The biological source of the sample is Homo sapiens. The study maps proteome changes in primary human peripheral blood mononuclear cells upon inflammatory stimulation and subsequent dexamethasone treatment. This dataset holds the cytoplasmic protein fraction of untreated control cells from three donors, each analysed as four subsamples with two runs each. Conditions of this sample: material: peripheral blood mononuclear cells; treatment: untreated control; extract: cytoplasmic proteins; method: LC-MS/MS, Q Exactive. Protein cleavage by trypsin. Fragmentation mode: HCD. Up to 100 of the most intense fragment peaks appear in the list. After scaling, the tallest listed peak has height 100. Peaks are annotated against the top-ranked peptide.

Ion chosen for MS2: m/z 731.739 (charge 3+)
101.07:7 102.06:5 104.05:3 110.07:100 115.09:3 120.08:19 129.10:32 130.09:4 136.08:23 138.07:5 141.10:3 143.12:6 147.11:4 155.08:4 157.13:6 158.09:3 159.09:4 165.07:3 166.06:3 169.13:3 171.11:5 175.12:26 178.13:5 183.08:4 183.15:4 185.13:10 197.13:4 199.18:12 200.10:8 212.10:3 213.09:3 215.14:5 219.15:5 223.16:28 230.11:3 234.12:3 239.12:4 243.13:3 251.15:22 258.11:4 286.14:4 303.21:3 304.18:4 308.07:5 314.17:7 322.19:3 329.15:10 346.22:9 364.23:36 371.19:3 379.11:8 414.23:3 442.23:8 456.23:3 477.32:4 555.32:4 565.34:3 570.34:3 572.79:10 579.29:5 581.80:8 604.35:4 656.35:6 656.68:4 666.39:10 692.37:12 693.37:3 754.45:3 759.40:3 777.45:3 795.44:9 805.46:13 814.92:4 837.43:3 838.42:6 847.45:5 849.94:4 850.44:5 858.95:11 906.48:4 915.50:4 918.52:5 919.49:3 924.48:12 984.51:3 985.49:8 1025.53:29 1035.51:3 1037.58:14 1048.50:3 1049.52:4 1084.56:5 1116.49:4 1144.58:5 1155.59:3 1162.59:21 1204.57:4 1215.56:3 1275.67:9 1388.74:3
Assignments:
| m/z | ion |
|---|---|
| 175.12 | y1 +R |
| 303.21 | y2 +K |
| 565.34 | y4 +YV |
| 666.39 | y5 +T |
| 795.44 | y6 +E |
| 924.48 | y7 +E |
| 1025.53 | y8 +T |
| 1162.59 | y9 +H |
| 581.80 | y9(2+) |
| 1275.67 | y10 +L |
| 1388.74 | y11 +L |
| 759.40 | y12(2+) +E |
| 858.95 | y14(2+) +AQ |
| 915.50 | y15(2+) +I |
| 656.35 | y16(3+) +H |
| 364.23 | b3 +LLH |
| 477.32 | b4 +I |
| 805.46 | b7 +AQE |
| 158.09 | y1-NH3 |
| 1144.58 | y9-H2O |
| 572.79 | y9-H2O(2+) |
| 849.94 | y14-H2O(2+) |
| 850.44 | y14-NH3(2+) |
| 346.22 | b3-H2O |
| 199.18 | a2 |
| 157.13 | int(IA-CO) |
| 185.13 | int(IA) |
| 200.10 | int(AQ) |
| 215.14 | int(EL-CO) |
| 223.16 | int(LH-CO) |
| 230.11 | int(QE-CO) |
| 239.12 | int(HT) |
| 243.13 | int(EL) |
| 251.15 | int(LH) |
| 258.11 | int(QE) |
| 322.19 | int(HIA) |
| 329.15 | int(AQE) |
| 371.19 | int(QEL) |
| 442.23 | int(IAQE) |
| 101.07 | Q immonium |
| 102.06 | E immonium |
| 110.07 | H immonium |
| 136.08 | Y immonium |
Plausible peptides:
- LLHIAQELLHTEETYVKR (confidence 98%)
Modifications: none | Formula: C99H161N27O29 | Monoisotopic mass: 2192.1954 Da | Source protein: FYVE, RhoGEF and PH domain-containing protein 3 (FGD3, Q5JSP0) | Residues: 158-175 | Precursor neutral mass: 2192.195 Da